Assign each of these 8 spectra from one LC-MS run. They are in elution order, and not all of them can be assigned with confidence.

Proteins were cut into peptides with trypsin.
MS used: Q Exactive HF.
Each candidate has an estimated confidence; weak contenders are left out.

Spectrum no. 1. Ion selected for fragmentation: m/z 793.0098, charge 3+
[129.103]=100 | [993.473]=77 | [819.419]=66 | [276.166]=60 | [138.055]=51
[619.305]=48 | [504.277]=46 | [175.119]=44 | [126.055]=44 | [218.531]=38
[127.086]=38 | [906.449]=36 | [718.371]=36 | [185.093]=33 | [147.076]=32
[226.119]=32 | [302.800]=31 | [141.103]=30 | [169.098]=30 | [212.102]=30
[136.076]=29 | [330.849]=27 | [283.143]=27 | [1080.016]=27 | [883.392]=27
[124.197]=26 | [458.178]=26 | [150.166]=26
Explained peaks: immonium Y 136.076; y1 175.119; y2 276.166; y4 504.277; y5 619.305; y6 718.371; y7 819.419; y8 906.449
Sequence: GQHPNYGEDGEEASSTVDVETR
Match probability: 0.90
Precursor error: -1.1 ppm; Order not fixed by the main ion series: G1-S14, V19-E20

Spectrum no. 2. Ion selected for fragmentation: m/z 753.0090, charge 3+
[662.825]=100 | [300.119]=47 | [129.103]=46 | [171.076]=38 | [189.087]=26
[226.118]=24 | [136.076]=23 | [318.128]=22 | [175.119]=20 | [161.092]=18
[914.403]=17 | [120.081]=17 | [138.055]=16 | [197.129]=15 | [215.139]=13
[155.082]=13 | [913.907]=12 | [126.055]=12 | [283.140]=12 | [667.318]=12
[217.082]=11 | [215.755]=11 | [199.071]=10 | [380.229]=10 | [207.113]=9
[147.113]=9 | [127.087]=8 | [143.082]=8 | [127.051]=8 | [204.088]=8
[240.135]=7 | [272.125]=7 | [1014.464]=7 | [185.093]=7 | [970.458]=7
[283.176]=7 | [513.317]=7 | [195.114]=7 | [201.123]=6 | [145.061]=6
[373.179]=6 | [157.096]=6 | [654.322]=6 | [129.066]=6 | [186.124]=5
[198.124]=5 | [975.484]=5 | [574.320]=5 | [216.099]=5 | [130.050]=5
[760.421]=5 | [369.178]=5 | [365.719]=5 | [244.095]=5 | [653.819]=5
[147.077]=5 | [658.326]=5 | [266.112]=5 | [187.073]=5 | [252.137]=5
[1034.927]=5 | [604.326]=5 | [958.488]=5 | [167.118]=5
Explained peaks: immonium F 120.081; int. GS-H2O 127.051; int. PG-CO 127.087; immonium Y 136.076; int. GS 145.061; int. PG 155.082; a2 161.092; b2-H2O 171.076; y1 175.119; b2 189.087; int. SE-H2O 199.071; int. SQ 216.099; int. SE 217.082; int. DQ 244.095; b3-H2O 300.119; b3 318.128; y3-NH3 373.179; y11-H2O++ 653.819; y11-H2O++ 13C 654.322; y11++ 662.825; y5 667.318; y16++ 913.907; y16++ 13C 914.403; y17++ 970.458; y8 1014.464
Sequence: TSEIGSDQDPGRFAENYSQR
Match probability: 0.90
Precursor error: +0.4 ppm; Order not fixed by the main ion series: T1-S2, G5-D9, P10-R12, F13-E15, N16-Q19

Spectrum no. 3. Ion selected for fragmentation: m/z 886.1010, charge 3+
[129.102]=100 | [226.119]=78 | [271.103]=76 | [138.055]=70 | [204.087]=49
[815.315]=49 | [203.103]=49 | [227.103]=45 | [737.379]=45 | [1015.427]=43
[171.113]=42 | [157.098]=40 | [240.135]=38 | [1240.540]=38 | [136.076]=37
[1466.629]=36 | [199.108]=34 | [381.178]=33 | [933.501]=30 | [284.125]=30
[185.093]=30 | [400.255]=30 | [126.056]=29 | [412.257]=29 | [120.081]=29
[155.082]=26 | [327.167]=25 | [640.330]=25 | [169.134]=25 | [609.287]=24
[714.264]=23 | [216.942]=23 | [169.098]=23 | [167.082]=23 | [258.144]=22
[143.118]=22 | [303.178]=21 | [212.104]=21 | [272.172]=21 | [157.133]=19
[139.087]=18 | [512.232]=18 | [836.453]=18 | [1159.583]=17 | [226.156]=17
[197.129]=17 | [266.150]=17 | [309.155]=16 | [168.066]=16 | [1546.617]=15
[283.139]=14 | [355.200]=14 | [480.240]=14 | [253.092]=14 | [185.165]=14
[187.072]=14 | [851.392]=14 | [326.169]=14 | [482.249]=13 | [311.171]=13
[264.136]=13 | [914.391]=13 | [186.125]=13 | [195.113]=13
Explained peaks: a2 143.118; b2 171.113; b3-H2O 240.135; y2-H2O 253.092; b3 258.144; int. PPA 266.150; y2 271.103; int. PAD 284.125; int. PQT-H2O 309.155; int. VPE 326.169; int. PQT 327.167; b4 355.200; int. PPAD 381.178; int. PADVE 512.232; int. PPADVE 609.287; int. PADVEK 640.330; y6 714.264; b8 737.379; y7 815.315; y8 914.391; y9 1015.427; y11 1240.540; y13 1466.629
Sequence: VASPPADVEKPVPEPQTVTADEQHD
Match probability: 0.90
Precursor error: +5.6 ppm; Order not fixed by the main ion series: V1-A2, P5-V8, E9-V12, P13-E14, P15-Q16, A20-Q23, H24-D25

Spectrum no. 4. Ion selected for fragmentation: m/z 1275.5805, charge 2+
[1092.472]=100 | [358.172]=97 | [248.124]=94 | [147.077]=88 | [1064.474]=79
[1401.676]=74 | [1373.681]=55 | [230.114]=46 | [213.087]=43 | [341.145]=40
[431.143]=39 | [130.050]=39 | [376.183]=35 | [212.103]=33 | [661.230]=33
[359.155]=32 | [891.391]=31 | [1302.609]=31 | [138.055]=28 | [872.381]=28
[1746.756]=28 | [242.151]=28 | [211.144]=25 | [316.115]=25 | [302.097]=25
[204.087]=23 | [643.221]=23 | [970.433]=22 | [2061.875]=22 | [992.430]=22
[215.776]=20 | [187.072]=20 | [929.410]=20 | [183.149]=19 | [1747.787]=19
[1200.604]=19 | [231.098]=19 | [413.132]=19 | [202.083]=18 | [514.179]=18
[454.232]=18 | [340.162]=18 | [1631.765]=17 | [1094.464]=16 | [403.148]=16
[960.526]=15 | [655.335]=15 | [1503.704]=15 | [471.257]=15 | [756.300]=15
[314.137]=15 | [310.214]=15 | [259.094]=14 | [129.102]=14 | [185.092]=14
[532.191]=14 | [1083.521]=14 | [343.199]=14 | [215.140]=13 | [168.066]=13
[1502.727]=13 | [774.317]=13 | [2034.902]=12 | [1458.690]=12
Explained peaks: y1-NH3 130.050; y1 147.077; int. PL-CO 183.149; int. PD-CO 185.092; int. GE 187.072; b2 202.083; int. PL 211.144; int. NP 212.103; int. PD 213.087; y2-H2O 230.114; y2-NH3 231.098; int. IQ 242.151; y2 248.124; int. EE 259.094; int. EDG 302.097; int. PLV 310.214; int. PDT 314.137; int. GEE 316.115; int. IQT 343.199; y3-H2O 358.172; y3-NH3 359.155; y3 376.183; int. TEDG 403.148; int. EDGE 431.143; y4-H2O 471.257; b8 872.381; b9 929.410; a10 1064.474; b10 1092.472; b12 1302.609; a13 1373.681; b13 1401.676; y13 1458.690; b14 1502.727; b15 1631.765
Sequence: SNPDTSNRGYPLVTEDGEEIQTQ
Match probability: 0.99
Precursor error: -2.1 ppm; Order not fixed by the main ion series: S1-N2, P3-R8, P11-L12, D16-I20

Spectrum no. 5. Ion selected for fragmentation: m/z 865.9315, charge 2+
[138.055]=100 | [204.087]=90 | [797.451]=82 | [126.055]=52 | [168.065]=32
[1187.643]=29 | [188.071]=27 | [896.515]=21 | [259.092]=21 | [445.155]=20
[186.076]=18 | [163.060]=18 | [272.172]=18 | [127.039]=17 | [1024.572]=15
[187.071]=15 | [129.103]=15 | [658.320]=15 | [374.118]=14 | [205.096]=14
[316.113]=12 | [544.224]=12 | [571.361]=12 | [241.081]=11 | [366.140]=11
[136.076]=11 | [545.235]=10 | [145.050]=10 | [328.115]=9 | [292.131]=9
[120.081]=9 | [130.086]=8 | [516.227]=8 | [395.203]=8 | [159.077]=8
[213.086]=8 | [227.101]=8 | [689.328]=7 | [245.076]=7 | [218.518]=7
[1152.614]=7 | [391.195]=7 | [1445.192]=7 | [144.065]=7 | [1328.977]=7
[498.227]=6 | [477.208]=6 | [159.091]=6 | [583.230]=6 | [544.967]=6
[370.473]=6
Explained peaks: immonium Y 136.076; a2 159.077; b2 187.071; y2 272.172; b3 316.113; int. DEE 374.118; int. VYQ 391.195; b4 445.155; a5 516.227; b5 544.224; y5 571.361; y7 797.451; y8 896.515; y9 1024.572; y10 1187.643
Sequence: ADEEVYQVPESVLPR
Match probability: 0.99
Precursor error: -2.2 ppm; Order not fixed by the main ion series: A1-D2, P9-E10, S11-L13, P14-R15

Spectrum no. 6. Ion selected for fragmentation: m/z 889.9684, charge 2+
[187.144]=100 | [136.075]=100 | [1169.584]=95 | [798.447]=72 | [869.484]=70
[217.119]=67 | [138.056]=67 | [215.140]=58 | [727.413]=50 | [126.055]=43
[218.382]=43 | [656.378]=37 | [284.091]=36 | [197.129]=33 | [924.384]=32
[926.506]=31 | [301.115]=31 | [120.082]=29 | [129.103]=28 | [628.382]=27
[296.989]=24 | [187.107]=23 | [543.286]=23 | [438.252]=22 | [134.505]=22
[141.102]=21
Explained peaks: immonium Y 136.075; y2-H2O 215.140; int. GQD 301.115; b4-H2O 438.252; b5 543.286; a6 628.382; b6 656.378; b7 727.413; b8 798.447; b9 869.484; b10 926.506; b12 1169.584
Sequence: IARDSIAAAGQDYLTIT
Match probability: 0.90
Precursor error: +0.7 ppm; Order not fixed by the main ion series: I1-S5, Q11-D12, Y13-T17

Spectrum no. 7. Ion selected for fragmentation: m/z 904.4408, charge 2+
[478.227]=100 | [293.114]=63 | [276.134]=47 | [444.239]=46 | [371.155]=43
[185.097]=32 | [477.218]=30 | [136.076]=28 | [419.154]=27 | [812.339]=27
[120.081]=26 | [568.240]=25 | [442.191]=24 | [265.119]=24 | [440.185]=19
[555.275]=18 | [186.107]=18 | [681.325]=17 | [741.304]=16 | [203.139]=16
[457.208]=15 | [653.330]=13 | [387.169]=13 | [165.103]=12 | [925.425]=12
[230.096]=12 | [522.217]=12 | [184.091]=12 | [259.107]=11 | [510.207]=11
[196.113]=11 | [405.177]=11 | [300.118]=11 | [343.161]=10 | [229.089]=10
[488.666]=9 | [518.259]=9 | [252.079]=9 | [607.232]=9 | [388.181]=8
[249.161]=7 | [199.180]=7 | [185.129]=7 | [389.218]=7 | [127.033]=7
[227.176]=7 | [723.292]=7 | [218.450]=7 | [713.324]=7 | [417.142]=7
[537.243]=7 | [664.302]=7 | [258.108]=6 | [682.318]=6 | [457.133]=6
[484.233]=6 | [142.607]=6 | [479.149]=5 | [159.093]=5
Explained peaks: immonium F 120.081; immonium Y 136.076; y2-H2O 185.129; y2 203.139; int. GEA 258.108; a2 265.119; b2 293.114; int. PSD 300.118; int. PSDA 371.155; int. EFQ-H2O 387.169; int. FQI 389.218; int. EFQ 405.177; b3 440.185; int. PSGEA 442.191; int. EFQI 518.259; int. PSGEAL 555.275; b4 568.240; a5 653.330; b5-NH3 664.302; b5 681.325
Sequence: YEFQIPSDAPSGEALLA
Match probability: 0.75
Close rivals: something else 0.25

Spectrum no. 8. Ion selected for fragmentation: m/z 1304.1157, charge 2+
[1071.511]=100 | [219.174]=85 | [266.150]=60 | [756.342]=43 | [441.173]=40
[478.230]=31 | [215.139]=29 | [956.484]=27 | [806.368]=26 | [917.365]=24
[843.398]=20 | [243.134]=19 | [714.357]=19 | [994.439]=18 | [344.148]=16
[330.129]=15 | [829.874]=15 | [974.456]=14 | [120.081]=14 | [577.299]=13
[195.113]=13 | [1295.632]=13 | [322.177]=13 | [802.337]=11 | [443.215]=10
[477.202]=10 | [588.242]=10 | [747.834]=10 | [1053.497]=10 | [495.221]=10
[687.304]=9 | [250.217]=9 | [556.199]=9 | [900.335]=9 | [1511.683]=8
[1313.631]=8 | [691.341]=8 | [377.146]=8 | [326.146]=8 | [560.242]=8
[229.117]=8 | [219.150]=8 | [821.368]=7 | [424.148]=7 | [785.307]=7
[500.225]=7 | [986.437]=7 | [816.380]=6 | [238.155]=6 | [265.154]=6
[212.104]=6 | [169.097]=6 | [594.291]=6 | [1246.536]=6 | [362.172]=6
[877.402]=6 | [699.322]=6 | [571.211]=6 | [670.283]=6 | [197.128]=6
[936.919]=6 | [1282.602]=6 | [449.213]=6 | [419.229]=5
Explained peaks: immonium F 120.081; a2 215.139; b2 243.134; y2 265.154; b3-H2O 322.177; b4-H2O 419.229; b16++ 877.402; b9 956.484; b12-H2O 1295.632; b12 1313.631
Sequence: ELPPAPDVHELDPNNDFVDDLVF
Match probability: 0.60
Close rivals: something else 0.40